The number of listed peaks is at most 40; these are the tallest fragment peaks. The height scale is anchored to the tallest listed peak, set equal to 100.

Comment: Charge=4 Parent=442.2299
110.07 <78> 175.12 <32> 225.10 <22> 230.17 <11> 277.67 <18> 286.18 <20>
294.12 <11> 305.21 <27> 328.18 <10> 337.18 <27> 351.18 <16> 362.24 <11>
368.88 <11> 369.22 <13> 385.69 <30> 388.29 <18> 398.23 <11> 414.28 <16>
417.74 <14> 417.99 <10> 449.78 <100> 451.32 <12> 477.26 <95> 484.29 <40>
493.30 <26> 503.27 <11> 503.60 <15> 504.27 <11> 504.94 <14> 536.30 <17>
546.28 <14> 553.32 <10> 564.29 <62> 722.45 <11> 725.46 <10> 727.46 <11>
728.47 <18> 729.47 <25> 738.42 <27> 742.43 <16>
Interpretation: (+304.21)-GDSHS(+79.97)PGHK(+304.21)R (confidence 98%)
Molecular formula: C59[13C]14H119N20[15N]4O24P
Calculated monoisotopic mass: 1764.8918 Da
Bond coverage: 6 of 9
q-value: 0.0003
Protein: Serine/arginine repetitive matrix protein 2 (Srrm2, Q8BTI8)
Protein's organism: Mus musculus
Measured neutral mass: 1764.890 Da
Identified fragments: 175.12 y1; 449.78 y5^2; 362.24 b1; 477.26 b2; 564.29 b3; 351.18 b4^2; 484.29 y6-H3PO4^2; 546.28 b3-H2O; 385.69 b5-H3PO4^2; 536.30 a3; 417.74 p-H3PO4^4; 225.10 int SH; 110.07 imm H; 305.21 intact tag; 417.99 p-H3PO4^4 M+1

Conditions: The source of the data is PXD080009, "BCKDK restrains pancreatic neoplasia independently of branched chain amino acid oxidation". Sample from Mus musculus. Experimental condition: material: pancreas tissue; extract: phosphopeptide enrichment (Fe-NTA). Proteins were proteolysed with trypsin. Spectra from Orbitrap Fusion Lumos, fragmentation method HCD.